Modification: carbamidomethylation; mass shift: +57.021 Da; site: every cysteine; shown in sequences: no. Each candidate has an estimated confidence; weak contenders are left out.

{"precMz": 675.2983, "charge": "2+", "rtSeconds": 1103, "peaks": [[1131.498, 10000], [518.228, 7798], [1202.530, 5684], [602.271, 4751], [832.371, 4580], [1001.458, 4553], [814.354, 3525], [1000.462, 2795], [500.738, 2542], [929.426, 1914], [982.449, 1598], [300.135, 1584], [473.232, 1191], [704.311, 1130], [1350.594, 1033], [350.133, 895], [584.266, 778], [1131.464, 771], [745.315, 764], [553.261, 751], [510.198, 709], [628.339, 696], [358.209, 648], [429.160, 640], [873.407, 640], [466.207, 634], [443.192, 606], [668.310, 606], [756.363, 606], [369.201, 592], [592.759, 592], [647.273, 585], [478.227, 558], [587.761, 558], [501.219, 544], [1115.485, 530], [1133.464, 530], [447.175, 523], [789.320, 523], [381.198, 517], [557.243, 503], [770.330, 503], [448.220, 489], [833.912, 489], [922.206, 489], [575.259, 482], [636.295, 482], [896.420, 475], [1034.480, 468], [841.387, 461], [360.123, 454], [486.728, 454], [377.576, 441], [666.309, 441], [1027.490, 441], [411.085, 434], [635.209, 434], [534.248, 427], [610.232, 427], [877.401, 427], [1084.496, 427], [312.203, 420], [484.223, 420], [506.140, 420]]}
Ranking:
1. AGKTDETEPAMAE 0.99
Chemical formula: C54H88N14O24S
Precursor error: +0.3 ppm
Share of listed intensity explained: 63%
Bond coverage: 9 of 12
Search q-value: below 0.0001
Protein match: ATP-dependent clp protease ATP-binding subunit ClpA (clpA, A0A0H3C9D6)
Residues whose order the peaks leave open: A1-T4
Annotation:
mz,ion
350.133,y3
358.209,b4
447.175,internal TDET
473.232,b5
500.738,b10++
518.228,y5
557.243,b11-H2O++
584.266,b6-H2O
592.759,b12-H2O++
602.271,b6
647.273,y6
814.354,b8-H2O
832.371,b8
929.426,b9
982.449,b10-H2O
1000.462,b10
1131.498,b11
1202.530,b12

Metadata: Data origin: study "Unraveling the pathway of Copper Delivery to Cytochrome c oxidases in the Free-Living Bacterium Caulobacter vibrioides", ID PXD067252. Origin (species): Caulobacter vibrioides NA1000. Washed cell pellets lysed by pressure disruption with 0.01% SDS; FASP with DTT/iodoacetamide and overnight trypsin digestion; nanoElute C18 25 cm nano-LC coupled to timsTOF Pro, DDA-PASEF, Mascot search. Sample details: strain: NA1000; material: whole cells. Protease for the digest: trypsin. Run on timsTOF Pro.